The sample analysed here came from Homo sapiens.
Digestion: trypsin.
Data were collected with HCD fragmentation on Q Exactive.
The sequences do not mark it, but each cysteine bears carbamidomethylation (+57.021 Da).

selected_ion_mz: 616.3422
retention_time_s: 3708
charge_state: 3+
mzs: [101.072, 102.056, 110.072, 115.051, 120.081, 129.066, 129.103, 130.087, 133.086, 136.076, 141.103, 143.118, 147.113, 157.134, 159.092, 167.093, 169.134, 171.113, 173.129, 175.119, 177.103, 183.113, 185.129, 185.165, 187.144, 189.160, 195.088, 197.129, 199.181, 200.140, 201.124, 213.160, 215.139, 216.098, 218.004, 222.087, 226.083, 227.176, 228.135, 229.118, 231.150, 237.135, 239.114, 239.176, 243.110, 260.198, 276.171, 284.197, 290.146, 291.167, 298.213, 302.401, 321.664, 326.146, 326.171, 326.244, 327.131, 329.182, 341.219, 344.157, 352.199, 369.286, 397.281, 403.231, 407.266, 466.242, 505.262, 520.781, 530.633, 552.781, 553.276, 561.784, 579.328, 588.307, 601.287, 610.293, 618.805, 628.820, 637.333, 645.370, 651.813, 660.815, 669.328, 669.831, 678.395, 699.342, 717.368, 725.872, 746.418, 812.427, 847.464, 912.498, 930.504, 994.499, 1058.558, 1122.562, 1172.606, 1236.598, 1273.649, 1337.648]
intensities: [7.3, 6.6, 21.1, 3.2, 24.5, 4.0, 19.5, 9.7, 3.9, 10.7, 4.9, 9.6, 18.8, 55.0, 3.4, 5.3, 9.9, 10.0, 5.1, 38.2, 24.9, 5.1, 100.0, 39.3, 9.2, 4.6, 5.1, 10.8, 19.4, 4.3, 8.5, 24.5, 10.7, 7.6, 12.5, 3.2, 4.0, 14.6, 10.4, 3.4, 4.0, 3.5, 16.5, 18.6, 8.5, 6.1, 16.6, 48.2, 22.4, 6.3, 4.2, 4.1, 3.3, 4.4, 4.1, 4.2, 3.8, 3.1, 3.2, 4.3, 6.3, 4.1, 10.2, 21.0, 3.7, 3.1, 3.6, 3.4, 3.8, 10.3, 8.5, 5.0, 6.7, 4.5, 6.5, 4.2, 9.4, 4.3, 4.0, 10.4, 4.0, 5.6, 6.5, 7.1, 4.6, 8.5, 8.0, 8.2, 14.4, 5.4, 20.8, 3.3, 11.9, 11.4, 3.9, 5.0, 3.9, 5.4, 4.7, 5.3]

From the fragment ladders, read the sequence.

Neutral mass 1846.005 Da (precursor m/z 616.3422, 3+).

y ladder (C-terminus first), start = water + proton (19.018):
y1 175.119: +156.101 = R
y2 290.146: +115.027 = D
y3 403.231: +113.085 = L/I
y? 645.370: +242.139 = a gap consistent with E + L/I, or K + N
y? 746.418: +101.048 = T
y? 847.464: +101.046 = T
y? 994.499: +147.035 = M(+15.99)
y? 1122.562: +128.063 = Q
y? 1236.598: +114.036 = N
y? 1337.648: +101.050 = T
The gap from the last y ion to the whole peptide (MH+) is 509.36, which corresponds to residues not identified by this step

Reading the b ions from the N-terminus, with a proton (1.007) as the start:
b2 185.129: +184.122 = a gap consistent with A + L/I
b3 284.197: +99.068 = V
b4 397.281: +113.084 = L/I

The complement of y 1337.648 lies 113.09 from b 397.281: L/I

That gives {184.122}VLLTNQM(ox)TT{242.139}LDR; these steps do not settle the rest. L stands for leucine or isoleucine, which have the same mass.

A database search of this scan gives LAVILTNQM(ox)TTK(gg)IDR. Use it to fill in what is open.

184.122: LA, 184.121 by calculation
242.139: K(gg), 242.138 by calculation
Peptide mass: 1845.998 Da (calculated).

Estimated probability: 99%
Peak labels: 175.119 (y1), 290.146 (y2), 403.231 (y3), 645.370 (y4), 746.418 (y5), 847.464 (y6), 994.499 (y7), 1122.562 (y8), 561.784 (y8++), 1236.598 (y9), 618.805 (y9++), 1337.648 (y10), 669.328 (y10++), 725.872 (y11++), 185.129 (b2), 284.197 (b3), 397.281 (b4), 930.504 (y7-CH4SO), 1058.558 (y8-CH4SO), 552.781 (y8-H2O++), 553.276 (y8-NH3++), 1172.606 (y9-CH4SO), 610.293 (y9-NH3++), 1273.649 (y10-CH4SO), 637.333 (y10-CH4SO++), 660.815 (y10-NH3++), 157.134 (a2), 369.286 (a4), 143.118 (internal AV-CO), 171.113 (internal AV), 185.165 (internal VI-CO), 187.144 (internal LT-CO), 197.129 (internal LT-H2O), 199.181 (internal IL-CO), 201.124 (internal ID-CO), 213.160 (internal VI), 215.139 (internal LT), 216.098 (internal TN), 227.176 (internal IL), 229.118 (internal ID), 243.110 (internal NQ), 326.146 (internal TNQ-H2O), 326.244 (internal VIL), 329.182 (internal LTN), 344.157 (internal TNQ), 101.072 (immonium Q), 669.831 (y10++ isotope)